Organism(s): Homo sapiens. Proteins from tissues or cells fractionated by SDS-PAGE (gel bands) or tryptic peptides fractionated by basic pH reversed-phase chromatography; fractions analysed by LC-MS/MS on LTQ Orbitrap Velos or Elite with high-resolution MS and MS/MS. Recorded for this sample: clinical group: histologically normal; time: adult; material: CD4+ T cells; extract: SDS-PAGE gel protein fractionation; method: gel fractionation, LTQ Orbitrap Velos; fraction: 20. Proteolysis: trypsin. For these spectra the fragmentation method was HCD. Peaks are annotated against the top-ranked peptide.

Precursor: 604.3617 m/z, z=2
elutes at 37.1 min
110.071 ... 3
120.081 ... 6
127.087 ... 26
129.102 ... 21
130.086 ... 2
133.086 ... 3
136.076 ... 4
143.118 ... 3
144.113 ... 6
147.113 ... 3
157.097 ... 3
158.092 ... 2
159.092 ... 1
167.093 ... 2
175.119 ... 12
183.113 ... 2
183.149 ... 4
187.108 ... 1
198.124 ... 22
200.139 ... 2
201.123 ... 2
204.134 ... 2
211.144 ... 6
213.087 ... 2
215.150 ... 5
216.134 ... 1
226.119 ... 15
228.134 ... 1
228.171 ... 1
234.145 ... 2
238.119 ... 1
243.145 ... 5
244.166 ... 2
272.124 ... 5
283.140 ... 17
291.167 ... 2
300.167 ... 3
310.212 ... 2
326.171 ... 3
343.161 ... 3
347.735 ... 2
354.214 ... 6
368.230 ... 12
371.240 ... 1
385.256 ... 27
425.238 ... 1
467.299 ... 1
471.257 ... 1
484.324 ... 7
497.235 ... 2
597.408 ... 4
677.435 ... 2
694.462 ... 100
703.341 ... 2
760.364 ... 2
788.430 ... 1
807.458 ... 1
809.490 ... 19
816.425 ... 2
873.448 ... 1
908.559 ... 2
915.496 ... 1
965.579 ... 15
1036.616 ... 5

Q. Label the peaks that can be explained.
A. 175.119 is y1, 385.256 is y3, 484.324 is y4, 597.408 is y5, 694.462 is y6, 347.735 is y6²⁺, 809.490 is y7, 908.559 is y8, 965.579 is y9, 1036.616 is y10, 243.145 is b2, 300.167 is b3, 158.092 is y1-NH3, 368.230 is y3-NH3, 467.299 is y4-NH3, 677.435 is y6-NH3, 226.119 is b2-NH3, 283.140 is b3-NH3, 497.235 is b5-NH3, 144.113 is a1, 215.150 is a2, 129.102 is GV-CO internal, 157.097 is GV internal, 183.149 is PL-CO internal, 211.144 is PL internal, 213.087 is DP internal, 228.134 is AGV internal, 272.124 is GVD internal, 310.212 is PLV internal, 326.171 is DPL internal, 343.161 is AGVD internal, 425.238 is VDPL internal

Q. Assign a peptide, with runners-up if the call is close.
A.
#1 (+43.01)-KAGVDPLVPLR	99%

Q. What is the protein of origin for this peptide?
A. N-acetyl-D-glucosamine kinase (NAGK, Q9UJ70), residues 59 to 69.

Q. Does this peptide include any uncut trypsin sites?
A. It contains 1, located after K1.

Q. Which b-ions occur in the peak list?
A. b2 and b3.

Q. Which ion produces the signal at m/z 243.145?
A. That's b2 at m/z 243.145, in other words the first 2 residues (KA), charge 1+.